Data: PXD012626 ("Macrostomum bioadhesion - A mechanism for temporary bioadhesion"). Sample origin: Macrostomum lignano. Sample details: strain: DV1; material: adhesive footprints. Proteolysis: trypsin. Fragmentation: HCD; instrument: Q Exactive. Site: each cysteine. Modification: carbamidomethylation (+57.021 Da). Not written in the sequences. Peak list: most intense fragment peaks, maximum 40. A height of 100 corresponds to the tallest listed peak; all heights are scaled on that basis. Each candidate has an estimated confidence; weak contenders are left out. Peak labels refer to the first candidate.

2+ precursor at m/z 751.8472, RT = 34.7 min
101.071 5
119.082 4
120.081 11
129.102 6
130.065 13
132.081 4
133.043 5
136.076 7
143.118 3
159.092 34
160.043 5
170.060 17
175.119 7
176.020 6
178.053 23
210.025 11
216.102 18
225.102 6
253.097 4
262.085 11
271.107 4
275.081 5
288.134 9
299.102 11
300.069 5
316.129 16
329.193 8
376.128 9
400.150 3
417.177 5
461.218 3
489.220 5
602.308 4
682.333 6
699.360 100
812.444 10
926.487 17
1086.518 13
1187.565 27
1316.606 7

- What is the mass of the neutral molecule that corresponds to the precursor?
  The m/z less the proton mass (1.00728), all multiplied by 2, is 1501.680 Da.

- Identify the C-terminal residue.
  The residue is arginine (R).

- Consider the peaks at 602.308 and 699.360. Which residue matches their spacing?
  Difference 97.052, in line with proline (P) (residue mass 97.053).

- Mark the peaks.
  * 699.36 = y6
* 159.09 = W immonium
* 1187.57 = y10
* 926.49 = y8
* 316.13 = b2
* 1086.52 = y9
* 262.09 = internal TC
* 812.44 = y7
* 376.13 = internal TCN
* 288.13 = a2
* 329.19 = y3
* 1316.61 = y11
* 175.12 = y1
* 682.33 = y6-NH3
* 489.22 = y4
* 133.04 = C(cam) immonium
* 417.18 = b3
* 275.08 = internal CN
* 602.31 = y5

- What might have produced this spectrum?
  WETCNIPLCGPR [secure, 99%]

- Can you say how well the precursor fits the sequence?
  The error is -0.5 ppm relative to the theoretical m/z of 751.8476.

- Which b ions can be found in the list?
  b2 and b3.

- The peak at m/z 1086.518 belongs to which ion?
  At m/z 1086.518 the ion is y9, which denotes the last 9 residues (CNIPLCGPR), charge 1+.

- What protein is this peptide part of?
  MACPF domain-containing protein (BOX15_Mlig022132g2, A0A267E1U5), residues 1579 to 1590 (shared; other genes: 2).